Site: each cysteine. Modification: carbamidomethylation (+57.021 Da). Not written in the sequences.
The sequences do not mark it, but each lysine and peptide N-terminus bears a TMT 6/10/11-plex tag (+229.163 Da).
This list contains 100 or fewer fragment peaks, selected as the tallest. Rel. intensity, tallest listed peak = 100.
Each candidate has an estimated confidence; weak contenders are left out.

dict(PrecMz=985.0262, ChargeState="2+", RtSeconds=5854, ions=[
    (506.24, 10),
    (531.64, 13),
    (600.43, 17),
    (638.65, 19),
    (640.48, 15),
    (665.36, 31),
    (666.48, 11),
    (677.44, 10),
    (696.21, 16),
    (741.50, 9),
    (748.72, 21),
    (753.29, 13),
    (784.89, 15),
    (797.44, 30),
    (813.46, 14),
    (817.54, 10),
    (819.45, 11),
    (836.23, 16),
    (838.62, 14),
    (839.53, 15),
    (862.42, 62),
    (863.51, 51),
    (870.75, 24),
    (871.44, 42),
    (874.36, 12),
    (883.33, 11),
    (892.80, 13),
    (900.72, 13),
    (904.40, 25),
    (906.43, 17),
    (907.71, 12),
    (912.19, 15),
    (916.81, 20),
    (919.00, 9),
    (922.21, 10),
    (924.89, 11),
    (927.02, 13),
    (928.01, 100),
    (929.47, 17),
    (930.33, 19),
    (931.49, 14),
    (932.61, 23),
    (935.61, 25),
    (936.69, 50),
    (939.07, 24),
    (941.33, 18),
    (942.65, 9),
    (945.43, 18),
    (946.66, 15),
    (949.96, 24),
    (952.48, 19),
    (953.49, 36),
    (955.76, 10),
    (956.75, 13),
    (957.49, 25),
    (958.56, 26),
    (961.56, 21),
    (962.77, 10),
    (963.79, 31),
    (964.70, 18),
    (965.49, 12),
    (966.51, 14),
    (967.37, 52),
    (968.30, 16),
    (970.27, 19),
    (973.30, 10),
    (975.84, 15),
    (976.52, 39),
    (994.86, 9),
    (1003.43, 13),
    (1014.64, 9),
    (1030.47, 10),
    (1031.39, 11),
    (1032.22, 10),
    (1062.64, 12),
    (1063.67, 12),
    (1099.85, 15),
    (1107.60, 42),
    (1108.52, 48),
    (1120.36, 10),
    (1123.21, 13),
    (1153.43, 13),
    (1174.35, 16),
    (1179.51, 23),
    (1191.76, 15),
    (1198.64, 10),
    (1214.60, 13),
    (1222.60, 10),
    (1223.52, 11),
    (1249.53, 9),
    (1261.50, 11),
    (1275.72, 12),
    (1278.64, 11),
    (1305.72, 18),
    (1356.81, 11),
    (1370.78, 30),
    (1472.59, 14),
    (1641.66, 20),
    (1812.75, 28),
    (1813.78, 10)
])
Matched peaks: 862.42 b6+, 1107.60 y7+, 976.52 p-H2O++, 665.36 y3+, 600.43 b4+, 906.43 y5+, 1191.76 b9+, 1063.67 b8+, 666.48 y3+ iso1, 1222.60 y8+
Peptide matches:
- VASLFDSNQICEK	high
Modified residues: only the fixed ones
Mass error: -0.7 ppm
Intensity explained: 14%
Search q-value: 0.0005
Protein match: EPM2A-interacting protein 1 (EPM2AIP1, Q7L775)
Neutral mass: 1968.038 Da
Residues whose order the peaks leave open: V1-L4, S7-N8, C11-K13

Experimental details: The material is from Homo sapiens. The sample: fraction: 17. Proteins were cut into peptides with trypsin. Spectra were acquired by CID fragmentation; the instrument was Orbitrap Fusion Lumos. Expect fragment mass errors of up to 0.5 m/z.